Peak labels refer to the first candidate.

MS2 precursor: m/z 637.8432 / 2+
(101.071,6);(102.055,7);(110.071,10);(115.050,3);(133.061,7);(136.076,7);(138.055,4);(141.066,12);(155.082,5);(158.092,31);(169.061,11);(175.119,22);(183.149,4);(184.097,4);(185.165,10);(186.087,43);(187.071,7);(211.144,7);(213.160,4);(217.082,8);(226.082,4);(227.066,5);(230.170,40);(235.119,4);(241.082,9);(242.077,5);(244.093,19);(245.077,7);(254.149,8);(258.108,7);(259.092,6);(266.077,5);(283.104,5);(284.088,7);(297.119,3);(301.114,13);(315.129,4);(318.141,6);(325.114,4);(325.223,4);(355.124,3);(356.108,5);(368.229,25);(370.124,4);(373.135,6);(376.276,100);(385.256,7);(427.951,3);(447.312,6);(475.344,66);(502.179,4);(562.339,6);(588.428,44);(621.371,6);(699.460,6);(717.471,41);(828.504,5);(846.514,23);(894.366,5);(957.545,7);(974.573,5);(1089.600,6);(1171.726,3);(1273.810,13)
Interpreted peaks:
- y1+ +K(+229.16), 376.28
- y2+ +V, 475.34
- y3+ +L, 588.43
- y4+ +E, 717.47
- y5+ +E, 846.51
- y6+ +Q, 974.57
- y7+ +D, 1089.60
- b2+ +NA, 186.09
- b3+ +D, 301.11
- y4-H2O+, 699.46
- y5-H2O+, 828.50
- y6-NH3+, 957.55
- b2-NH3+, 169.06
- b3-H2O+, 283.10
- b3-NH3+, 284.09
- a2+, 158.09
- internal LV-CO, 185.17
- internal AD, 187.07
- internal LV, 213.16
- internal EE-H2O, 241.08
- internal DQ, 244.09
- internal QE, 258.11
- internal EE, 259.09
- internal ADQ, 315.13
- internal DQE-H2O, 355.12
- internal DQE, 373.14
- internal DQEE, 502.18
- immonium Q, 101.07
- immonium E, 102.06
- tag ion, 230.17
Proposed peptide: NADQEELVK(+229.16) (prob. 0.99)
PTMs: a TMT 6/10/11-plex tag on K9
Error: +0.1 ppm
Intensity explained: 70%
Cleavages seen: 7 of 8
Protein's organism: Homo sapiens
Stretches of unproven order: N1-A2

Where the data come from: Species of origin: Homo sapiens. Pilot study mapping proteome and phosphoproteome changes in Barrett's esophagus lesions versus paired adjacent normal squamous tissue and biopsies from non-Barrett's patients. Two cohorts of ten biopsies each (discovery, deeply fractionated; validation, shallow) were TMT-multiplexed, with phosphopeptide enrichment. The sample: material: esophageal biopsy; multiplexed: Barrett's esophagus, paired adjacent normal and non-Barrett's control biopsies. Protease used: trypsin. Instrument for these spectra: Q Exactive HF-X. The peak lists were processed by MaxQuant, which moves fragments of known charge to their 1+ m/z.